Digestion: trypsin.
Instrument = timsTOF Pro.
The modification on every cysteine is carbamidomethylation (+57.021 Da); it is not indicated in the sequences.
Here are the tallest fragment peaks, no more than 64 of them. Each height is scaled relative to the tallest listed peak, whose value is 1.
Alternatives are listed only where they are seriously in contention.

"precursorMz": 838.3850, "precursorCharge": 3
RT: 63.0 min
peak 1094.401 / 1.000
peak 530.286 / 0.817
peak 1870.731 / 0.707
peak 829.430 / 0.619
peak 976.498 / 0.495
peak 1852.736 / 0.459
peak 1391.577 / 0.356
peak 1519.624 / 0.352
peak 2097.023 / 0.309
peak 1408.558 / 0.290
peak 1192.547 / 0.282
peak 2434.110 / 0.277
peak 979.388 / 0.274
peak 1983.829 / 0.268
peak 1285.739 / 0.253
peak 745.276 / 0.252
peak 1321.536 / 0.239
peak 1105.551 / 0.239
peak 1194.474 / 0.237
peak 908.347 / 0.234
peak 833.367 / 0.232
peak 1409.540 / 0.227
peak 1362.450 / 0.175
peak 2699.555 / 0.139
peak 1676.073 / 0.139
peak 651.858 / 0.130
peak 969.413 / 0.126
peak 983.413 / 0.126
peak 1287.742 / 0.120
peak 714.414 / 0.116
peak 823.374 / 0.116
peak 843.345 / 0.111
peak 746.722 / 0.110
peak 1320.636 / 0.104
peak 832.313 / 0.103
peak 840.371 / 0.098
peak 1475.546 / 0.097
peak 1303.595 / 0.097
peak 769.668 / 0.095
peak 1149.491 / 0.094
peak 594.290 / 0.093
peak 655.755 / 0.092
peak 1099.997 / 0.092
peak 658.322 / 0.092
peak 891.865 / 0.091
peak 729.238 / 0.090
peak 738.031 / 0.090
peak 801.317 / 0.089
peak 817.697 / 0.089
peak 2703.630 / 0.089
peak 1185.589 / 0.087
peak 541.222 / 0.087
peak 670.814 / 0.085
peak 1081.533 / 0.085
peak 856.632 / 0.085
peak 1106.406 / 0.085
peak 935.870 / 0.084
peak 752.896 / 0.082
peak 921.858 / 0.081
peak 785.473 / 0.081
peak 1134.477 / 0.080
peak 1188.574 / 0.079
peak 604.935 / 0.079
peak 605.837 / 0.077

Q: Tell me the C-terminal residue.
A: The residue is lysine (K).

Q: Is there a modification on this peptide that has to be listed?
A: Negative.

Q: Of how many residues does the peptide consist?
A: Peptide length = 23 residues.

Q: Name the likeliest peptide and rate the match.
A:
* NAHSDGYYADVQSEFDAIPNTAK (90%)

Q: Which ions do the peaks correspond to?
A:
mz,ion
1094.401,b10
530.286,y5
1870.731,b17
829.430,y8
976.498,y9
1852.736,b17-H2O
1519.624,b14-H2O
1408.558,b13
979.388,b9
1983.829,b18
745.276,b7
1321.536,b12
1105.551,y10
908.347,b8
983.413,b18-H2O 2+
714.414,y7
1320.636,y12
1303.595,y12-NH3
935.870,b17 2+

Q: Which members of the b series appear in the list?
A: b7, b8, b9, b10, b12, b13, b17 and b18.

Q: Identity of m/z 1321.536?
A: The peak at m/z 1321.536 is assigned to b12, which represents the first 12 residues (NAHSDGYYADVQ), charge 1+.